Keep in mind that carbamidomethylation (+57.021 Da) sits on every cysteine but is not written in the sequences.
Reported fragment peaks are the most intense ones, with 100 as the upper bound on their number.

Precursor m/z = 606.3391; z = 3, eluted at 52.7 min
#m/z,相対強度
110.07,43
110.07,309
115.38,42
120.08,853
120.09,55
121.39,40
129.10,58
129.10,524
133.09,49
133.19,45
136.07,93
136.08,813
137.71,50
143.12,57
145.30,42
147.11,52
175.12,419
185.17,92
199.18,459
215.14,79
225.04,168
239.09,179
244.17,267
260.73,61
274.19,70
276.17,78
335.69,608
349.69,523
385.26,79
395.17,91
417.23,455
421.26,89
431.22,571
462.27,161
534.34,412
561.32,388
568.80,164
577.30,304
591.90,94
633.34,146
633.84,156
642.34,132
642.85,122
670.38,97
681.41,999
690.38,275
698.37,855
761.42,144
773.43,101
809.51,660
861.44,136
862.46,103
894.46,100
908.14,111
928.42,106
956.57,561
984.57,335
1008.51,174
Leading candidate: YRLQHYFKFLFVR
Confidence in the match: 99%
Alternatives: n/a
Chemical formula: C91H129N23O17
Calculated mass: 1815.9937 Da
Residues whose order the peaks leave open: Y1-Q4
Fragment ions: 175.12 = y1, 274.19 = y2, 421.26 = y3, 534.34 = y4, 681.41 = y5, 809.51 = y6, 956.57 = y7, 561.32 = b4, 698.37 = b5, 349.69 = b5++, 861.44 = b6, 431.22 = b6++, 1008.51 = b7, 568.80 = b8++, 642.34 = b9++, 633.34 = b9-H2O++, 633.84 = b9-NH3++, 690.38 = b10-NH3++, 670.38 = a5, 276.17 = internal FK, 110.07 = imm(H), 120.08 = imm(F), 136.08 = imm(Y)

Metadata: The sample was sourced from Homo sapiens. Digestion was done with trypsin. Fragmentation was done with HCD.